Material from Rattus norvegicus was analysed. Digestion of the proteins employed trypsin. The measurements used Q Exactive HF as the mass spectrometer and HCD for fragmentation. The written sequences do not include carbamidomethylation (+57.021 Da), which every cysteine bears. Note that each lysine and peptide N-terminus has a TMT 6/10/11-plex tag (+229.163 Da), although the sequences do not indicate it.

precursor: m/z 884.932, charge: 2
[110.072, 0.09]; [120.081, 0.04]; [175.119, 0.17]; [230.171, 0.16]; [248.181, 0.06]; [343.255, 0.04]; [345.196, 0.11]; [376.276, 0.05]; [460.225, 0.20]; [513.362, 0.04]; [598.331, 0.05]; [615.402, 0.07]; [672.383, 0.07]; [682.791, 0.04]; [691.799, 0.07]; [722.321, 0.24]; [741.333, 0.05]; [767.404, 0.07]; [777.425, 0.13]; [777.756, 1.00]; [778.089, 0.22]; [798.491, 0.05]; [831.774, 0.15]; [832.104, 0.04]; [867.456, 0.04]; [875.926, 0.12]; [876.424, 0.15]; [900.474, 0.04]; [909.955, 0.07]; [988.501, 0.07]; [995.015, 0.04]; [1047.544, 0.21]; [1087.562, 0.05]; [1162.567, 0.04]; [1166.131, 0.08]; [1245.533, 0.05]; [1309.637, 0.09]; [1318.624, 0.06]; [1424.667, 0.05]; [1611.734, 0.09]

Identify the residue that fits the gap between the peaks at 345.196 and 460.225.
The spacing of 115.029 matches aspartate (D), whose residue mass is 115.027.

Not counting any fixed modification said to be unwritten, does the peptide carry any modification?
None to report.

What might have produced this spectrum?
DDFDFGTMSHVIR
Certainty: 99%

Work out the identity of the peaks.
[(175.119, "y1"), (900.474, "y8"), (1047.544, "y9"), (1162.567, "y10"), (1309.637, "y11"), (1424.667, "y12"), (345.196, "b1"), (460.225, "b2"), (722.321, "b4"), (1245.533, "b9"), (691.799, "b10^2"), (741.333, "b11^2"), (682.791, "b10-H2O^2"), (875.926, "precursor-H2O^2"), (876.424, "precursor-NH3^2"), (110.072, "imm. H"), (120.081, "imm. F"), (230.171, "cleaved tag")]